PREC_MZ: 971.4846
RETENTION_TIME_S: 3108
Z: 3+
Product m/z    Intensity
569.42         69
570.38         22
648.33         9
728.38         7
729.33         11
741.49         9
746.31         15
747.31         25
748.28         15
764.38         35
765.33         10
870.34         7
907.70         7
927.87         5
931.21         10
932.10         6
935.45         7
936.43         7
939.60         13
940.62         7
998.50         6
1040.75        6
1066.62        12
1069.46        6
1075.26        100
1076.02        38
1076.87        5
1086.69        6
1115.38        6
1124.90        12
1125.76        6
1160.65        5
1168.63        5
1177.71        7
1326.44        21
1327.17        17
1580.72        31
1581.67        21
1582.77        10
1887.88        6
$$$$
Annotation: {"569.42": "y5", "741.49": "y7", "870.34": "y8", "998.50": "y9", "1069.46": "y10", "1168.63": "y11", "1075.26": "y22 2+", "1124.90": "y23 2+", "764.38": "b8", "1177.71": "b12", "1086.69": "b23 2+", "1115.38": "b24 2+", "1326.44": "b28 2+", "648.33": "b7-NH3", "746.31": "b8-H2O", "747.31": "b8-NH3", "570.38": "y5 M+1", "748.28": "b8-NH3 M+1", "765.33": "b8 M+1"}
Candidates, best first:
- GNYTSAAVPSTQPTAVAGAVAQEGDPPISR	0.90
Chemical formula: C124H198N36O45 | Calculated monoisotopic mass: 2911.4312 Da | Mass error: +0.3 ppm | Explained intensity: 62% | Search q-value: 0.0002 | Species: Trypanosoma cruzi | Precursor neutral mass: 2911.432 Da

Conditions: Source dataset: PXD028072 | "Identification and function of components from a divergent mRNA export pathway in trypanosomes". The sample comes from Trypanosoma cruzi Dm28c. Proteolysis: trypsin. The mass spectrometer used for acquisition was LTQ Orbitrap XL ETD. The fragment scans are low resolution (about ±0.5 m/z).